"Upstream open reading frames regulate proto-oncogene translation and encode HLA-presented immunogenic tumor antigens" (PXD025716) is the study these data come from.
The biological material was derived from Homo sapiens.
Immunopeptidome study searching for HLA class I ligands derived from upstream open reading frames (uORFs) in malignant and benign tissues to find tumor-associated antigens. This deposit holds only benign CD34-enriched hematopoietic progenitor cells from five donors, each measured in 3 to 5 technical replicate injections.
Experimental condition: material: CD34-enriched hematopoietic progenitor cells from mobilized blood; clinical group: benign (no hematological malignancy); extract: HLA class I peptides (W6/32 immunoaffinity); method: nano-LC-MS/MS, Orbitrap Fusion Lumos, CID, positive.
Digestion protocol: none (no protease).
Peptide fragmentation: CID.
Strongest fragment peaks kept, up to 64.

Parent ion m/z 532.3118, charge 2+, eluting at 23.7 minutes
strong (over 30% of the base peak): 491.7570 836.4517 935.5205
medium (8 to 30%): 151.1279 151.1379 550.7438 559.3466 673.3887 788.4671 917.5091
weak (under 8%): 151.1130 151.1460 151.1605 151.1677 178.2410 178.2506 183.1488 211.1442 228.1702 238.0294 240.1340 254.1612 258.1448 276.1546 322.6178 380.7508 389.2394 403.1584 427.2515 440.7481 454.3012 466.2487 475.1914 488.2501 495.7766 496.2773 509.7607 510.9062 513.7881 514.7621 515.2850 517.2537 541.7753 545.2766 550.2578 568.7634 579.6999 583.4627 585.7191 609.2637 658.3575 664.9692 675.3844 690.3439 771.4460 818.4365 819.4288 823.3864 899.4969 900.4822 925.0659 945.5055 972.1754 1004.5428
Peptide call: KVYNGILEK
Chance of being right: 99%
Modifications: none
Elemental formula: C49H82N12O14
Calculated mass: 1062.6073 Da
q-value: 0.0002
Source protein: Stromal interaction molecule 2 (STIM2, Q9P246)
Protein positions: 669-677
Organism: Homo sapiens
Precursor neutral mass: 1062.609 Da
Order taken from the database: G5-I6
Fragment matches: 211.1442 [b2-17] | 228.1702 [b2] | 258.1448 [y2-18] | 276.1546 [y2] | 389.2394 [y3] | 488.2501 [b4-17] | 545.2766 [b5-17] | 559.3466 [y5] | 658.3575 [b6-17] | 673.3887 [y6] | 675.3844 [b6] | 771.4460 [b7-17] | 788.4671 [b7] | 818.4365 [y7-18] | 819.4288 [y7-17] | 836.4517 [y7] | 899.4969 [b8-18] | 900.4822 [b8-17] | 917.5091 [b8] | 935.5205 [y8]